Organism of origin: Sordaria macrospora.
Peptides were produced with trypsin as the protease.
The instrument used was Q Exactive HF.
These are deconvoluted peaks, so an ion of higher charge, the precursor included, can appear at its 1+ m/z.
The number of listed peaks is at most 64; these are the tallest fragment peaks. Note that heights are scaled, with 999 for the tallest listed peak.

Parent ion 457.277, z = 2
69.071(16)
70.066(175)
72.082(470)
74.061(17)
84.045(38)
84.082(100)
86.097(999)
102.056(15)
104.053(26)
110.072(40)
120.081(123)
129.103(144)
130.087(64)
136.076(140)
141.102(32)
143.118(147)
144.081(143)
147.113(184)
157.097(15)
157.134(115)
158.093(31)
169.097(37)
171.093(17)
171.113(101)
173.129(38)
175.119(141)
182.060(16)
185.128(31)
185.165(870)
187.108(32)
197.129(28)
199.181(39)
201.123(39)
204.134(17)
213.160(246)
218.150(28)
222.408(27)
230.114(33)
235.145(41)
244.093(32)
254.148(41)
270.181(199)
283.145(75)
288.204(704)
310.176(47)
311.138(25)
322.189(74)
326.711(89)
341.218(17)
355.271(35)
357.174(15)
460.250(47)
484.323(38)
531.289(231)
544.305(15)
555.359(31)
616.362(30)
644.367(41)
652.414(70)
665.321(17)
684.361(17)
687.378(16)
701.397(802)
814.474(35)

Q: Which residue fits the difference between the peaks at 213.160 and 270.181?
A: The residue mass of glycine (G) is 57.021, which matches the gap of 57.021.

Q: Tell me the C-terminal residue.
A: Residue: arginine (R).

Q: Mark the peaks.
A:
y1 +R	175.12
y2 +I	288.20
y4 +GD	460.25
y5 +A	531.29
y6 +I	644.37
y7 +G	701.40
y8 +I	814.47
b2 +VI	213.16
b3 +G	270.18
y1-NH3	158.09
y7-NH3	684.36
a2	185.17
internal-IG-CO	143.12
internal-IA-CO	157.13
internal-IG	171.11
internal-IA	185.13
internal-AGD	244.09
immonium V	72.08
immonium L/I	86.10

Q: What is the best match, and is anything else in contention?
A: VIGIAGDIR
Confidence: 0.99

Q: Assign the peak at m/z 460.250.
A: You are looking at y4 at m/z 460.250, which corresponds to the last 4 residues (GDIR), charge 1+.